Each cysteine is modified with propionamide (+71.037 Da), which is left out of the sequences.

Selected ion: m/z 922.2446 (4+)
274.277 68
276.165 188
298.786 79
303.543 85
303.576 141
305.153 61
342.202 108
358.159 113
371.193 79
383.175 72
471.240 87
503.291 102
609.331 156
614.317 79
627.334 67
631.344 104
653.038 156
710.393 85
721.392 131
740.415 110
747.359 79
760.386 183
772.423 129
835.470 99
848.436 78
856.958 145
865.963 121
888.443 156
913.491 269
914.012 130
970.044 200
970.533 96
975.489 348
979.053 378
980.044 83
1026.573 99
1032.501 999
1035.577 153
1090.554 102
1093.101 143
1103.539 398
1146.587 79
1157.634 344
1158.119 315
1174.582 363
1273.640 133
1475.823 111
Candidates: {"LPDLTTVISVDAHLPGTLLLDEVVAAGSQEQNLTR": "secure"}
Elemental formula: C161H269N43O55; Calculated mass: 3684.9574 Da; Mass error: -2.2 ppm; Explained intensity: 70%; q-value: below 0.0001; Source protein: Medium-chain acyl-CoA ligase ACSF2, mitochondrial (ACSF2, Q17QJ1); Protein's organism: Bos taurus; Precursor neutral mass: 3684.949 Da; Residues the ladder does not order: L1-V7, I8-L14, P15-T17, N32-L33, T34-R35
Annotation: y_9 (1032.50), y_10 (1103.54), b_19(2+) (979.05), y_11 (1174.58), y_8 (975.49), b_22(2+) (1157.63), b_18-H2O(2+) (913.49), b_19-H2O(2+) (970.04), y_2 (276.17), y_6 (760.39), y_7 (888.44), b_20(2+) (1035.58), b_17-H2O(2+) (856.96), b_21(2+) (1093.10), y_12 (1273.64), b_17(2+) (865.96), internal LDE (358.16), b_14 (1475.82), b_7 (740.42), internal LLD (342.20), y_5 (631.34), y_4 (503.29), b_20-H2O(2+) (1026.57), internal LLDE (471.24), y_5-NH3 (614.32), internal PDLTTV (627.33)

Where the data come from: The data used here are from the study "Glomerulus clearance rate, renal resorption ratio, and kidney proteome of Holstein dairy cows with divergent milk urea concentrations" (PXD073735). Organism: Bos taurus. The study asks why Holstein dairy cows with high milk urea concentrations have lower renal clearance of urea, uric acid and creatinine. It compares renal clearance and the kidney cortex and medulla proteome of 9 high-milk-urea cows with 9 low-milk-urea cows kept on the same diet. Experimental condition: strain: German Holstein; material: kidney cortex and medulla; medium: total mixed ration, 15% crude protein. The digest was prepared with trypsin. Recorded on Q Exactive HF.